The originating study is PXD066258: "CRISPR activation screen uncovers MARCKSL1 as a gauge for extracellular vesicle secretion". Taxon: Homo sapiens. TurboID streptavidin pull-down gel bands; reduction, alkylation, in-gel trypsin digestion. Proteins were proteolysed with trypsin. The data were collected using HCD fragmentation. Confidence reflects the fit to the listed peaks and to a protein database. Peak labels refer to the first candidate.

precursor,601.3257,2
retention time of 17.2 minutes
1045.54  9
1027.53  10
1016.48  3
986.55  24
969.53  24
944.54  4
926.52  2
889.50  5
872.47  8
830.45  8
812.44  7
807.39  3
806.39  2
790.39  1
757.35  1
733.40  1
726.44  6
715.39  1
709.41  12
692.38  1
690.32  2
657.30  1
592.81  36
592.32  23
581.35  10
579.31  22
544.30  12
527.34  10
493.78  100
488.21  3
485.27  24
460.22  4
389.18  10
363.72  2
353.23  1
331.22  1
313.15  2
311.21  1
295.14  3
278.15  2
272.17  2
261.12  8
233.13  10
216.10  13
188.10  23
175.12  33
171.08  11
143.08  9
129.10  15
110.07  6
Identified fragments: {"175.12": "y1", "188.10": "a2", "216.10": "b2", "233.13": "internal PY-CO", "261.12": "internal PY", "295.14": "b3-H2O", "313.15": "b3", "331.22": "y2", "353.23": "internal PVR", "363.72": "y6(2+)", "389.18": "internal PYQ", "460.22": "internal PYQA", "485.27": "y8-NH3(2+)", "493.78": "y8(2+)", "527.34": "y4", "544.30": "y9(2+)", "581.35": "y5-NH3", "592.32": "precursor-H2O(2+)", "592.81": "precursor-NH3(2+)", "657.30": "b6-H2O", "709.41": "y6-NH3", "726.44": "y6", "872.47": "y7-NH3", "889.50": "y7", "969.53": "y8-NH3", "986.55": "y8", "1027.53": "b9"}
Peptide: NTPYQAPVRR, firm
Calculated monoisotopic mass: 1200.6364 Da
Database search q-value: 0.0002
From protein: Nuclear pore complex protein Nup153 (NUP153, P49790)
Position in protein: 280-289
Precursor neutral mass: 1200.637 Da
Order not shown by the fragments: Q5-A6, P7-V8